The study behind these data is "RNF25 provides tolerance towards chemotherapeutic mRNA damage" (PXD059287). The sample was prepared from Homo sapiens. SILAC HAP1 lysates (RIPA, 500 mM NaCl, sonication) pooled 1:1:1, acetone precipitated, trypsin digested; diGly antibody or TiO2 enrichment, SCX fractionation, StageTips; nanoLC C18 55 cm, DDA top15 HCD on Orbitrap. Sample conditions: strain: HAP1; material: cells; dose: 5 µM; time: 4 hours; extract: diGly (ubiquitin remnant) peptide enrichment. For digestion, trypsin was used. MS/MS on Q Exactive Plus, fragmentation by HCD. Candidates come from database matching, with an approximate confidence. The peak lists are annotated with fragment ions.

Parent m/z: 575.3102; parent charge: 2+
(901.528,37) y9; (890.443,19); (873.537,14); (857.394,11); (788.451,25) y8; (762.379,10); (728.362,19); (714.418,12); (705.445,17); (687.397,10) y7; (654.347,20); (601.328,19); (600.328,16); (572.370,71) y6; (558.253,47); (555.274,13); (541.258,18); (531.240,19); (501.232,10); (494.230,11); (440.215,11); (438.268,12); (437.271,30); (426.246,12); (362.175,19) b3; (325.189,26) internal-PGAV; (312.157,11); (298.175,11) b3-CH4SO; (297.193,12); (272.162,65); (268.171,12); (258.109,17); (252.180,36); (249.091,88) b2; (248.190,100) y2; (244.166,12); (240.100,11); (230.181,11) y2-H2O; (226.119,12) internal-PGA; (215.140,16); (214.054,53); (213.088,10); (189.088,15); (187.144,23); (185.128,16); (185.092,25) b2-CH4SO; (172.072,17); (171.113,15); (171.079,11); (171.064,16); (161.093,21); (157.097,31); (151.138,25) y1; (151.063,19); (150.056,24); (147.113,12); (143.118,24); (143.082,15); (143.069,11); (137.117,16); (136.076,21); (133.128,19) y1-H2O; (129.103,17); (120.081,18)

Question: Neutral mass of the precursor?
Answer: Computed: 1148.606 Da. Method: (m/z − 1.00728) × 2.

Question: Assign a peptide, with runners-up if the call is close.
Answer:
1) TM(ox)LTDPGAVPK(+4), probability 0.99

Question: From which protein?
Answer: Palmitoyltransferase ZDHHC7 (ZDHHC7, Q9NXF8), residues 100 to 110.